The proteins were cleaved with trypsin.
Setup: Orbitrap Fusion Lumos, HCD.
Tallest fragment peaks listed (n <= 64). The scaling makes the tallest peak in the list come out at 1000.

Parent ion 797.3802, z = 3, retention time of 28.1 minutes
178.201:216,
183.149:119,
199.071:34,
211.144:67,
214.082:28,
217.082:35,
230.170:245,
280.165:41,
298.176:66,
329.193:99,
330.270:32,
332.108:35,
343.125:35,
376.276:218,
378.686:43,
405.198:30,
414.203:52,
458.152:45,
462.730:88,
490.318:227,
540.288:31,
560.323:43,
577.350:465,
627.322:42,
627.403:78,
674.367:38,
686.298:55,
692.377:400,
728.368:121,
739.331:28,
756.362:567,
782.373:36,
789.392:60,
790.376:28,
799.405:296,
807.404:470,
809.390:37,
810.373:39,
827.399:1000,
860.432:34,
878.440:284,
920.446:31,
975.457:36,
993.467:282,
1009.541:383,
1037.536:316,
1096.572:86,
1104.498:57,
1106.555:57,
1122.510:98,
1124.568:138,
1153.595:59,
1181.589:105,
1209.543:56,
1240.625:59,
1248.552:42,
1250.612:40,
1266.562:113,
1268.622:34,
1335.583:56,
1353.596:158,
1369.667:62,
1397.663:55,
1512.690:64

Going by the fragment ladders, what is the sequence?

At charge 3+, a precursor m/z of 797.3802 gives a neutral mass of 2389.119 Da.

The y ions, taken from the C-terminus, build up from water plus a proton (19.018):
y1 376.276: +357.258 = K(+229.16)
y2 490.318: +114.042 = N
y3 577.350: +87.032 = S
y4 692.377: +115.027 = D
y5 807.404: +115.027 = D
y6 878.440: +71.036 = A
y7 993.467: +115.027 = D
y8 1122.510: +129.043 = E
y9 1209.543: +87.033 = S
y10 1266.562: +57.019 = G
y11 1353.596: +87.034 = S
End of the y ladder to MH+: 1036.53 = a gap that this step does not resolve

b-ion series, N-terminus onward, starting at 1.007 (a proton):
b? 329.193: +328.186 = a gap that this step does not resolve
b? 540.288: +211.095 = perhaps N + P (order unknown)
b? 627.322: +87.034 = S
b? 756.362: +129.040 = E
b? 827.399: +71.037 = A
b? 1037.536: +210.137 = perhaps L/I + P (order unknown)
b? 1124.568: +87.032 = S
b? 1181.589: +57.021 = G
b? 1268.622: +87.033 = S
b? 1397.663: +129.041 = E
b? 1512.690: +115.027 = D

From these steps alone: [328.186 Da][211.095 Da]SEA[210.137 Da]SGSEDADDSNK[TMT6plex].

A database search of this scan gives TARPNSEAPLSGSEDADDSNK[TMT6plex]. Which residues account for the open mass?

328.186: TAR, 328.186 by calculation
211.095: PN, 211.096 by calculation
210.137: PL, 210.137 by calculation
Whole peptide: calculated 2389.120 Da, measured 2389.119.

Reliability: confident
Fragment assignments: {"376.276": "y1 +K[TMT6plex]", "490.318": "y2 +N", "577.350": "y3 +S", "692.377": "y4 +D", "807.404": "y5 +D", "878.440": "y6 +A", "993.467": "y7 +D", "1122.510": "y8 +E", "1209.543": "y9 +S", "1266.562": "y10 +G", "1353.596": "y11 +S", "782.373": "y13(2+) +PL", "329.193": "b3 +TAR", "540.288": "b5 +PN", "627.322": "b6 +S", "756.362": "b7 +E", "378.686": "b7(2+)", "827.399": "b8 +A", "414.203": "b8(2+)", "462.730": "b9(2+) +P", "1037.536": "b10 +L", "1124.568": "b11 +S", "1181.589": "b12 +G", "1268.622": "b13 +S", "1397.663": "b14 +E", "1512.690": "b15 +D", "560.323": "y3-NH3", "674.367": "y4-H2O", "789.392": "y5-H2O", "790.376": "y5-NH3", "860.432": "y6-H2O", "975.457": "y7-H2O", "1104.498": "y8-H2O", "1248.552": "y10-H2O", "1335.583": "y11-H2O", "739.331": "b7-NH3", "809.390": "b8-H2O", "810.373": "b8-NH3", "405.198": "b8-H2O(2+)", "1106.555": "b11-H2O", "1250.612": "b13-H2O", "728.368": "a7", "799.405": "a8", "1009.541": "a10", "1096.572": "a11", "1153.595": "a12", "1240.625": "a13", "1369.667": "a14", "183.149": "internal-PL-CO", "199.071": "internal-SE-H2O", "211.144": "internal-PL", "217.082": "internal-SE", "280.165": "internal-PLS-H2O", "298.176": "internal-PLS", "332.108": "internal-SED", "230.170": "tag ion"}